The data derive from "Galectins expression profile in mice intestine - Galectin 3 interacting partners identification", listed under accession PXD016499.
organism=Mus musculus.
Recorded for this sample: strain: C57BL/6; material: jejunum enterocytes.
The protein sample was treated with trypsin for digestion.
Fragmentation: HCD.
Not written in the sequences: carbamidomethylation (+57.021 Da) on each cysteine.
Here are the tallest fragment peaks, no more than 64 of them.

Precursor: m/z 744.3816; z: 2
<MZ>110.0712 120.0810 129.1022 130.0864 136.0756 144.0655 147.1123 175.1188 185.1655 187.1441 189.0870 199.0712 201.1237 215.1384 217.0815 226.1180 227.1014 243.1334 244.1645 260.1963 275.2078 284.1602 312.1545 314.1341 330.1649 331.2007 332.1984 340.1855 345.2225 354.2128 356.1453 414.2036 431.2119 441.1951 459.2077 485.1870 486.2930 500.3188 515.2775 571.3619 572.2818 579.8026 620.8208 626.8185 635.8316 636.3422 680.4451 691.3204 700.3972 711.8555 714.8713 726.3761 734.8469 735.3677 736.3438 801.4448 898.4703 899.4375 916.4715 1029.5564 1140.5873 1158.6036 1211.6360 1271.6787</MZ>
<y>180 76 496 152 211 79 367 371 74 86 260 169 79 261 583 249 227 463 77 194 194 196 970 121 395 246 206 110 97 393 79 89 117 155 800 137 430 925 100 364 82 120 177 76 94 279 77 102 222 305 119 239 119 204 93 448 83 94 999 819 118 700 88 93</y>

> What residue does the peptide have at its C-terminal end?
K (lysine).

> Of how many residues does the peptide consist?
Length: 13 residues.

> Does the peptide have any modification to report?
No reportable modification.

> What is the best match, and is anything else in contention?
DTIEIDTEAPQKK, high, 99%

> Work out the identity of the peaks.
916.4715: y8
312.1545: b3-18
500.3188: y4
1029.5564: y9
459.2077: b4
1158.6036: y10
217.0815: b2
129.1022: y1-18
243.1334: internal IE
801.4448: y7
330.1649: b3
354.2128: internal PQK
147.1123: y1
636.3422: y11^2
215.1384: internal TI
189.0870: a2
226.1180: internal PQ
700.3972: y6
275.2078: y2
199.0712: b2-18
441.1951: b4-18
130.0864: y1-17
579.8026: y10^2
1140.5873: y10-18
431.2119: a4
515.2775: y9^2
899.4375: y8-17
1271.6787: y11
187.1441: internal TI-28

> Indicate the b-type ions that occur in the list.
b2, b3 and b4.

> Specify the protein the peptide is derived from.
Sodium/glucose cotransporter 1 (Slc5a1, Q8C3K6), residues 587 to 599.

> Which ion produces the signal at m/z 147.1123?
m/z 147.1123 = y1; the last residue (K), charge 1+.